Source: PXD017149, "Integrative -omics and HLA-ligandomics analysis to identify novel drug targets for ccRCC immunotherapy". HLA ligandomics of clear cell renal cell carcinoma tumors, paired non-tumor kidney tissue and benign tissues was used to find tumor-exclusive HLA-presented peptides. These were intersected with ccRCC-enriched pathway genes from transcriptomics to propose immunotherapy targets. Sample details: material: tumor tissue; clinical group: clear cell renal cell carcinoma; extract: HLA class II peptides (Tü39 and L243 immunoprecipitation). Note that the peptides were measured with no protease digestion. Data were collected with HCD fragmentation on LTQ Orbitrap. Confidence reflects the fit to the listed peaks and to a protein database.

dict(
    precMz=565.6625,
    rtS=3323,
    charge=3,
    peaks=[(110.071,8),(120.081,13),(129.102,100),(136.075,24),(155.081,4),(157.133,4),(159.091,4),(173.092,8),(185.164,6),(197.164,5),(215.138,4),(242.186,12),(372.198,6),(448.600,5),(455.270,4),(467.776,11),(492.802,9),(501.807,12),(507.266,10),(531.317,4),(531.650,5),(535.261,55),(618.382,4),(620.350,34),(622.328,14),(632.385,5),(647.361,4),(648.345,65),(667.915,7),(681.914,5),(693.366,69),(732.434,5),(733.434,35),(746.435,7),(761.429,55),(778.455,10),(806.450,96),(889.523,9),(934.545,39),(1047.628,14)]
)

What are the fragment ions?
- y5, 622.33
- y6 +A, 693.37
- y7 +L, 806.45
- y8 +K, 934.55
- y8^2, 467.78
- y9 +L, 1047.63
- b4, 372.20
- b5 +Y, 535.26
- b6 +I, 648.35
- b7 +L, 761.43
- b8 +K, 889.52
- b9^2 +L, 501.81
- b9-18^2, 492.80
- a5, 507.27
- a6, 620.35
- a7, 733.43
- LK internal, 242.19
- LANR internal, 455.27
- imm Y, 136.08

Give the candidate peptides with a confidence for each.
RGASYILKLANRLYG (0.99)

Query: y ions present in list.
y5, y6, y7, y8 and y9.

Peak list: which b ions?
b4, b5, b6, b7, b8 and b9.

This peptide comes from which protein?
Leukocyte elastase inhibitor (SERPINB1, P30740), residues 80 to 94.

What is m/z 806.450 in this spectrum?
The peak at m/z 806.450 belongs to y7, i.e. the last 7 residues (LANRLYG), charge 1+.